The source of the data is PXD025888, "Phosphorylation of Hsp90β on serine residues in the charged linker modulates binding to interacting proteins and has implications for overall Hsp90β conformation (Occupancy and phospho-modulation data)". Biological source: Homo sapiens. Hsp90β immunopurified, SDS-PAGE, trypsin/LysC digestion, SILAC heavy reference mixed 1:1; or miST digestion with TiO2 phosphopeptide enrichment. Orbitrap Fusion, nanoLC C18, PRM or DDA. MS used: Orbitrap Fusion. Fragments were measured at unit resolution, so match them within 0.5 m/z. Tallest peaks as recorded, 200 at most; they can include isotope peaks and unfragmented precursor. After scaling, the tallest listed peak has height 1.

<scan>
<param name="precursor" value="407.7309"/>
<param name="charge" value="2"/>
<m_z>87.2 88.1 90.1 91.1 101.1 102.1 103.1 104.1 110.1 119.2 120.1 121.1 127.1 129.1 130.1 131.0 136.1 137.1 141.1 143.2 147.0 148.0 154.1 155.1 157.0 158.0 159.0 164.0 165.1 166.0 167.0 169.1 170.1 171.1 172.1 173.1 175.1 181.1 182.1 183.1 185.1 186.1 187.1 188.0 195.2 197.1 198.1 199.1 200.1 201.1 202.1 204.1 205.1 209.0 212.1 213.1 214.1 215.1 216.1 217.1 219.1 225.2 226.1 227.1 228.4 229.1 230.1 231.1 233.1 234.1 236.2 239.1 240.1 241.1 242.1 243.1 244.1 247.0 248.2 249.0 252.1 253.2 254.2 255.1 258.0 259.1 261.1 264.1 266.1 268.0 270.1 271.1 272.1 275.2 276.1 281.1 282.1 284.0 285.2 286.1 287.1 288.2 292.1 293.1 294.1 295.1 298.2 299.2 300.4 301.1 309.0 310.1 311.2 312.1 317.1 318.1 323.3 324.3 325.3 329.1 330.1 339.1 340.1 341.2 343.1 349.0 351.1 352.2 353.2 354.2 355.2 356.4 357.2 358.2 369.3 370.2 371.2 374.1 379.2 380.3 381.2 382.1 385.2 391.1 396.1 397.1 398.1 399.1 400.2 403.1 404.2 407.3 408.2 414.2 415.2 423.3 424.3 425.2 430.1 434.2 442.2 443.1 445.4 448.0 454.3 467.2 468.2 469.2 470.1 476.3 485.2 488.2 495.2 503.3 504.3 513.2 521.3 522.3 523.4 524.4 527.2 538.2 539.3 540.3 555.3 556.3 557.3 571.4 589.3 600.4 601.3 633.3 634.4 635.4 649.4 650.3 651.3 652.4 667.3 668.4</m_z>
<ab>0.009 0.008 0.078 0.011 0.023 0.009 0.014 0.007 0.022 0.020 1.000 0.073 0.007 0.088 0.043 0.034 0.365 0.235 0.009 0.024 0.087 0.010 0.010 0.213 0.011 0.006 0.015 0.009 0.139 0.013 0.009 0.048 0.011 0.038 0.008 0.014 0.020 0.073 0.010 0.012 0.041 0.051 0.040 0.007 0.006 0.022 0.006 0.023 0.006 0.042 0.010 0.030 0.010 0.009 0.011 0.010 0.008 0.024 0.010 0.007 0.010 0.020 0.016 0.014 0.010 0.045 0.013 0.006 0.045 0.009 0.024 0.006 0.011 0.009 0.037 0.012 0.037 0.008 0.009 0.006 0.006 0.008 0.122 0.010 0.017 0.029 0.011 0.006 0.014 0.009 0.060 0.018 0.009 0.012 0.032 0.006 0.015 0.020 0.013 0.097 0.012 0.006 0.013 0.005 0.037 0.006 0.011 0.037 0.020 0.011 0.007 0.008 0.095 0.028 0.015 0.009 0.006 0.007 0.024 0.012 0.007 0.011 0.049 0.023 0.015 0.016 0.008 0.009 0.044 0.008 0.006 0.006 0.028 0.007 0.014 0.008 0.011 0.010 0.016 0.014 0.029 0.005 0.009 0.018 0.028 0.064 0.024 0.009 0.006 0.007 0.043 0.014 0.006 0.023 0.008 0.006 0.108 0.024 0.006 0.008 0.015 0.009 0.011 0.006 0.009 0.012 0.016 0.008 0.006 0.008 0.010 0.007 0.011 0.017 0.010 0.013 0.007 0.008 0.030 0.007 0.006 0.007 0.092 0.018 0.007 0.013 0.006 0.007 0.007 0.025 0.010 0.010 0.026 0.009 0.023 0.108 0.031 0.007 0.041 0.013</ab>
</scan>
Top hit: FQDLGVK(+8), almost certain
Modified residues: a heavy SILAC label on K7
Precursor error: -0.4 ppm
Backbone bonds with an ion: 6 of 6
Source protein: Septin-9 (SEPTIN9, Q9UHD8)
Species: Homo sapiens
Observed mass: 813.447 Da
Annotated peaks: 155.1: y1, 254.2: y2, 311.2: y3, 424.3: y4, 539.3: y5, 667.3: y6, 276.1: b2, 649.4: y6-H2O, 650.3: y6-NH3, 259.1: b2-NH3, 425.2: y4 M+1, 540.3: y5 M+1, 651.3: y6-NH3 M+1, 668.4: y6 M+1